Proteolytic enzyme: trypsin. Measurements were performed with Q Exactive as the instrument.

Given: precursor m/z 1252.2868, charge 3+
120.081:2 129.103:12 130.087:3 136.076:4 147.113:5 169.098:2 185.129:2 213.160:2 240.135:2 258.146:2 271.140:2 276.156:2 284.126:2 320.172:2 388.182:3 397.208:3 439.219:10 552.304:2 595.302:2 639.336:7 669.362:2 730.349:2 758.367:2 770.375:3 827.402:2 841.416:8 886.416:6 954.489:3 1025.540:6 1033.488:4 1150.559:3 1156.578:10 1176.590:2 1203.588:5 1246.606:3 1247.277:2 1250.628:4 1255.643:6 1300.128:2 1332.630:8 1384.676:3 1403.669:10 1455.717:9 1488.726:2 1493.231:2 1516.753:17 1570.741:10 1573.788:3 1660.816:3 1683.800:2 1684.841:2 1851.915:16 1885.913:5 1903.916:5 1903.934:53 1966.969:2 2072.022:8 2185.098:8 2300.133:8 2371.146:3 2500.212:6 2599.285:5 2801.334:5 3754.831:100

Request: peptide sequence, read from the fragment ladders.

The 3+ precursor at m/z 1252.2868 corresponds to a neutral mass of 3753.839 Da.

The y series is read from the C-terminus and starts from water plus a proton (19.018):
y1 147.113: +128.095 = K
y2 276.156: +129.043 = E
y3 439.219: +163.063 = Y
y4 552.304: +113.085 = L/I
y5 639.336: +87.032 = S
y6 770.375: +131.039 = M
y7 841.416: +71.041 = A
y8 954.489: +113.073 = L/I
y9 1025.540: +71.051 = A
y10 1156.578: +131.038 = M
y11 1255.643: +99.065 = V
y12 1384.676: +129.033 = E
y13 1455.717: +71.041 = A
y14 1570.741: +115.024 = D
y? 1851.915: +281.174 = an unassigned stretch
From the end of the y ladder to the whole peptide (MH+): 1902.93 = an unassigned stretch

For the b series, read from the N-terminus and start from a proton (1.007):
b2 320.172: +319.165 = possibly R + Y
b4 595.302: +275.130 = possibly F + Q, or K + M(+15.99)
b5 758.367: +163.065 = Y
b6 886.416: +128.049 = Q
b7 1033.488: +147.072 = F
b9 1203.588: +170.100 = possibly A + V, or G + L/I
b10 1332.630: +129.042 = E
b11 1403.669: +71.039 = A
b12 1516.753: +113.084 = L/I
b13 1573.788: +57.035 = G
b14 1660.816: +87.028 = S
b16 1903.934: +243.118 = possibly D + K, or G + W, or R + S
b18 2072.022: +168.088 = possibly A + P
b19 2185.098: +113.076 = L/I
b20 2300.133: +115.035 = D
b22 2500.212: +200.079 = possibly A + E, or C + P
b23 2599.285: +99.073 = V

Combined: {319.165}{275.130}YQF{170.100}EALGS{243.118}{168.088}LDAEVMALAMSLYEK. These steps give only the mass of each gap. Leu and Ile weigh the same, so both are written L.

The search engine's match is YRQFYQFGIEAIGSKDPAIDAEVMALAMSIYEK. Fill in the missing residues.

YR weighs 319.164, for the gap of 319.165.
QF weighs 275.127, for the gap of 275.130.
GI weighs 170.106, for the gap of 170.100.
KD weighs 243.122, for the gap of 243.118.
PA weighs 168.090, for the gap of 168.088.
Its calculated mass is 3753.842 Da, and the precursor gives 3753.839.

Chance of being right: 99%
Peak annotations: 120.08 immonium F, 129.10 y1-H2O, 130.09 y1-NH3, 136.08 immonium Y, 147.11 y1, 169.10 int PA, 185.13 int AI, 258.15 y2-H2O, 276.16 y2, 284.13 int DPA, 320.17 b2, 388.18 int GSKD, 397.21 int DPAI, 439.22 y3, 552.30 y4, 595.30 b4, 639.34 y5, 758.37 b5, 770.38 y6, 841.42 y7, 886.42 b6, 954.49 y8, 1025.54 y9, 1033.49 b7, 1150.56 b20++, 1156.58 y10, 1176.59 y22++, 1203.59 b9, 1246.61 precursor-NH3+++, 1250.63 b22++, 1255.64 y11, 1300.13 b23++, 1332.63 b10, 1384.68 y12, 1403.67 b11, 1455.72 y13, 1493.23 b27++, 1516.75 b12, 1570.74 y14, 1573.79 b13, 1660.82 b14, 1683.80 y15, 1851.92 y17, 1885.91 b16-H2O, 1903.93 b16, 1966.97 y18, 2072.02 b18, 2185.10 b19, 2300.13 b20, 2371.15 b21, 2500.21 b22, 2599.29 b23, 2801.33 b25, 3754.83 precursor